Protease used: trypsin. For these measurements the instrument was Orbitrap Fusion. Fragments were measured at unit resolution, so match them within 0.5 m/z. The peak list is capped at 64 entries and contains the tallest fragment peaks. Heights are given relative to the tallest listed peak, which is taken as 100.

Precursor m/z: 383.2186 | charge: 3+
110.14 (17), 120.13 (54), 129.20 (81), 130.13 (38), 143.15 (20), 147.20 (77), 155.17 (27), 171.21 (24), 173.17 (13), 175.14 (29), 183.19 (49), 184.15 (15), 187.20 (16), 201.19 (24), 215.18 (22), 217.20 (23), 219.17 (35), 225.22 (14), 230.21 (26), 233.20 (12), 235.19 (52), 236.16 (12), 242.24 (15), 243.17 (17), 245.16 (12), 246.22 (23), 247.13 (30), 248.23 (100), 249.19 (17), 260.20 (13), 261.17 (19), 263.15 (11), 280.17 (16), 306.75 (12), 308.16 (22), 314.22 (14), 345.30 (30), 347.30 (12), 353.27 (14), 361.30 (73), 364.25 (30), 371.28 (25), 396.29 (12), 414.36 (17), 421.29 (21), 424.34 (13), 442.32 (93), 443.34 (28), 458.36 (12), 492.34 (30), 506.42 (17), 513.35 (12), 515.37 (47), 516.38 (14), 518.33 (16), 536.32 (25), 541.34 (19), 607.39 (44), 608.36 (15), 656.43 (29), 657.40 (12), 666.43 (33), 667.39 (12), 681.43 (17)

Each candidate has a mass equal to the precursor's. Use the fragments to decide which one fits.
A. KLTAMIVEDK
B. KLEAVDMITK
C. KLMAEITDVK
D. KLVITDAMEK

B - KLEAVDMITK. b and y ion matches: 5 for A, 12 for B, 5 for C and 5 for D.

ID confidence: 0.99
Explained peaks: 129.20 -> y1-H2O; 147.20 -> y1; 225.22 -> b2-NH3; 230.21 -> y2-H2O; 242.24 -> b2; 248.23 -> y2; 353.27 -> b3-H2O; 361.30 -> y3; 371.28 -> b3; 414.36 -> a4; 424.34 -> b4-H2O; 442.32 -> b4; 443.34 -> b4 iso1; 492.34 -> y4; 541.34 -> b5; 607.39 -> y5; 608.36 -> y5 iso1; 656.43 -> b6; 657.40 -> b6 iso1